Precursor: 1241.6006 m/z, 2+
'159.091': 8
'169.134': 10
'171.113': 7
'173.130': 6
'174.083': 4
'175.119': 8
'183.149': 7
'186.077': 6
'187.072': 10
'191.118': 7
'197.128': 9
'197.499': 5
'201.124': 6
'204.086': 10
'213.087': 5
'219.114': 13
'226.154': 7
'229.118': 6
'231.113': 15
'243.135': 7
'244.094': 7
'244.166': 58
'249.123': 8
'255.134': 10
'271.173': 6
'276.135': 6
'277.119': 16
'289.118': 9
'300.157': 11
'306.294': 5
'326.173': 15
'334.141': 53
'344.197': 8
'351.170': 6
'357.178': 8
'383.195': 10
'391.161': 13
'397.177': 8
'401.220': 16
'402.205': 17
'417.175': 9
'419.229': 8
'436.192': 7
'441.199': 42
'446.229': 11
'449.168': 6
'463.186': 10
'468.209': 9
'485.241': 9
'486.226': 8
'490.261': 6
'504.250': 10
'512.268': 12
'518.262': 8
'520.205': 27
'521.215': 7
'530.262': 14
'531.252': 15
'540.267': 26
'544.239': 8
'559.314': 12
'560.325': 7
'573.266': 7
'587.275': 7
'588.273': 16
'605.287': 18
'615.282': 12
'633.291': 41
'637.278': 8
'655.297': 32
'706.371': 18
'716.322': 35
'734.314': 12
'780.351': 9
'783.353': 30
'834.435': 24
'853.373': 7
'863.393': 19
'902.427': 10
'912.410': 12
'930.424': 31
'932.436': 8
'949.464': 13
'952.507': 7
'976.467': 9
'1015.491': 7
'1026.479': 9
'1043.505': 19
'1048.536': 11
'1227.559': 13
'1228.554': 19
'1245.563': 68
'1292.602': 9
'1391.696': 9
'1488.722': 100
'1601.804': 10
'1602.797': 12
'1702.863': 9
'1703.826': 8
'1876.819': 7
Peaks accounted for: y2 +PK 244.166, y4 +SD 446.229, y5 +L 559.314, y6 +F 706.371, y7 +Q 834.435, y8 +N(+0.98) 949.464, y9 +V 1048.536, y11 +EN(+0.98) 1292.602, y12 +V 1391.696, y13 +P 1488.722, y14 +I 1601.804, y15 +T 1702.863, b2 +DA 187.072, b3 +F 334.141, b4 +E 463.186, b5 +G 520.205, b6 +L 633.291, b7 +F 780.351, y2-H2O 226.154, y8-NH3 932.436, b6-H2O 615.282, b8-H2O 863.393, b9-H2O 976.467, int EGL 300.157, int PVE 326.173, int N(+0.98)QF 391.161, int GLFT 419.229, int PVEN(+0.98) 441.199, int N(+0.98)QFL 504.250, int PVEN(+0.98)V 540.267, int PVEN(+0.98)VN(+0.98) 655.297, y14 isotope 1602.797
Best hit: DAFEGLFTIPVEN(+0.98)VN(+0.98)QFLSDPK
Reliability: probable
Modifications: deamidation on N13 and deamidation on N15
Elemental formula: C114H168N24O38
Theoretical neutral mass: 2481.1951 Da
Mass error: -3.4 ppm
Explained intensity: 47%
Bond coverage: 17 of 21
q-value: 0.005
Neutral mass: 2481.187 Da

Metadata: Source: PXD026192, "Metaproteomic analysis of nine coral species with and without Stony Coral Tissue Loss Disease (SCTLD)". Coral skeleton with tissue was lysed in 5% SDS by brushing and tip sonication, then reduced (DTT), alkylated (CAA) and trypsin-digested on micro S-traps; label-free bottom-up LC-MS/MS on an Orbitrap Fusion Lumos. Conditions of this sample: organism: Pseudodiploria clivosa; material: coral nubbin (tissue with skeleton). For digestion, trypsin was used. The peptides were measured on Orbitrap Fusion Lumos.